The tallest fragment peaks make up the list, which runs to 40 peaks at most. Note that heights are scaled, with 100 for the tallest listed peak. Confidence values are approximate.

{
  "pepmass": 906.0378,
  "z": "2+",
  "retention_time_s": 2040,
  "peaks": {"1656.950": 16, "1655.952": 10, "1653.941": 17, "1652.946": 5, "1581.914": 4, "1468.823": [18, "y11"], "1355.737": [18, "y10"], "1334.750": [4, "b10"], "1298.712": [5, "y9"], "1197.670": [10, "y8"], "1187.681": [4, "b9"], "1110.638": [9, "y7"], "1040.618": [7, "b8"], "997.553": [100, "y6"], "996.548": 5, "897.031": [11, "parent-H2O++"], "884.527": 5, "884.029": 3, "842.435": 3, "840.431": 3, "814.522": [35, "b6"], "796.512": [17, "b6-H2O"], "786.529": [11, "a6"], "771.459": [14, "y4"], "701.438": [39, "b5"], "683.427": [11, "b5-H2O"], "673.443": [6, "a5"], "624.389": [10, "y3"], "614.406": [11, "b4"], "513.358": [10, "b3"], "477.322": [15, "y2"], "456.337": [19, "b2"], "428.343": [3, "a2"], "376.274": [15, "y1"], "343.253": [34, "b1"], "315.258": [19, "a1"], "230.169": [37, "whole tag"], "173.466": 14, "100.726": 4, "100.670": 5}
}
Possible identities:
1) [TMT6plex]-ILGTSIPEFFTK[TMT6plex], 99%
Molecular formula: C81[13C]8H141N15[15N]2O22 | Monoisotopic mass: 1810.0646 Da | Matched intensity: 84% | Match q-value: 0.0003 | Protein: Phosphoribosylaminoimidazole carboxylase (CTHT_0054820, G0SBU5) | Measured neutral mass: 1810.061 Da | Residues the ladder does not order: P7-E8

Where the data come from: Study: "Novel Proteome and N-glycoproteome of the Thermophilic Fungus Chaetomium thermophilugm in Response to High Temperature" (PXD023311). Material from Thermochaetoides thermophila was analysed. Experimental condition: strain: CGMCC 3.17990; material: mycelium; medium: CCM medium; time: 3 days growth; temperature: 30, 50 and 55 °C mixed in one TMT set; fraction: 7. Digestion of the proteins employed trypsin. Tandem mass spectra were obtained on Q Exactive Plus by means of HCD fragmentation.